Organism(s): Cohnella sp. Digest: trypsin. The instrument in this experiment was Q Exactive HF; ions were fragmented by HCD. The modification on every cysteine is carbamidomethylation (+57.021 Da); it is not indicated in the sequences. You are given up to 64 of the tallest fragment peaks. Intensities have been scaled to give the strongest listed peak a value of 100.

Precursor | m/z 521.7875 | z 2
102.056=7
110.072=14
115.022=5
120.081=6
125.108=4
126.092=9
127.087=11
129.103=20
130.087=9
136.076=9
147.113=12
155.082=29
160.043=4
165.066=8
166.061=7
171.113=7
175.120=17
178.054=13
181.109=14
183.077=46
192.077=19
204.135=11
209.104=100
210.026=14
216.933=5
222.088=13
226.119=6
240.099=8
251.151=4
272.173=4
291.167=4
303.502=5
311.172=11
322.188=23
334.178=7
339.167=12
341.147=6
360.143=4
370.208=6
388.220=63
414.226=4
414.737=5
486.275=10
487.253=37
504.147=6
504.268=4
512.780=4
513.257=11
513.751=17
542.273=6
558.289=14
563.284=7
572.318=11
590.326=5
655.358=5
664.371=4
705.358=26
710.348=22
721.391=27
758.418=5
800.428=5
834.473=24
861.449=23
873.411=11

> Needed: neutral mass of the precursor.
It is 1041.560 Da, since (m/z − 1.00728) × 2 gives that value.

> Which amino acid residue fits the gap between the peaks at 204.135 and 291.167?
The interval measures 87.032 and matches serine (S), residue mass 87.032.

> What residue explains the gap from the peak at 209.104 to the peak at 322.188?
The separation is 113.084, consistent with leucine or isoleucine (L/I) at residue mass 113.084.

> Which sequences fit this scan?
1. AHIGYIPSGK	99%

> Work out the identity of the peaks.
b2 (209.104), y4 (388.220), y7 (721.391), y8 (834.473), b3 (322.188), y1-H2O (129.103), a2 (181.109), Imm-H (110.072), y1 (147.113), y2 (204.135), y9^2 (486.275), Imm-Y (136.076), y1-NH3 (130.087), int(IG) (171.113), int(IGY) (334.178), y4-H2O (370.208), b5 (542.273), b6 (655.358), y3 (291.167), y6 (664.371), p-H2O^2 (512.780), int(HI) (251.151)

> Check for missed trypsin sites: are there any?
It has none.

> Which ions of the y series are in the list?
y1, y2, y3, y4, y6, y7, y8 and y9.

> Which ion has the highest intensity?
That's b2 at m/z 209.104, in other words the first 2 residues (AH), charge 1+.